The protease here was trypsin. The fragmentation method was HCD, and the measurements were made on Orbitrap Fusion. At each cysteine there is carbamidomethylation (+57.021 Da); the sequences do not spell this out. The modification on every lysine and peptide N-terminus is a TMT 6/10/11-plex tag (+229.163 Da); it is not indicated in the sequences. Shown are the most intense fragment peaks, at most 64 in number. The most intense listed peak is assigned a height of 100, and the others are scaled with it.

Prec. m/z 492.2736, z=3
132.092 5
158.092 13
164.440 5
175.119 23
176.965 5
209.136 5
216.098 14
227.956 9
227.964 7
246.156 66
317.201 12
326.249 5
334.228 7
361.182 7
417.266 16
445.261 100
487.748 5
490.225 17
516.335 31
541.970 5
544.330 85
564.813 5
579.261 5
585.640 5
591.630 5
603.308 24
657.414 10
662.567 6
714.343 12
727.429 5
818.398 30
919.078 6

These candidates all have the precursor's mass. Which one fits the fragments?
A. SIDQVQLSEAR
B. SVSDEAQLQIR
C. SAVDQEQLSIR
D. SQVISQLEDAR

The answer is SQVISQLEDAR, option D. b and y ion matches: 3 for A, 4 for B, 2 for C and 10 for D.

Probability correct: 99%
Annotated peaks:
445.261  b2
544.330  b3
246.156  y2
516.335  a3
818.398  y7
603.308  y5
175.119  y1
490.225  y4
417.266  a2
216.098  internal SQ
158.092  y1-NH3
317.201  b1
714.343  y6-NH3
657.414  b4
361.182  y3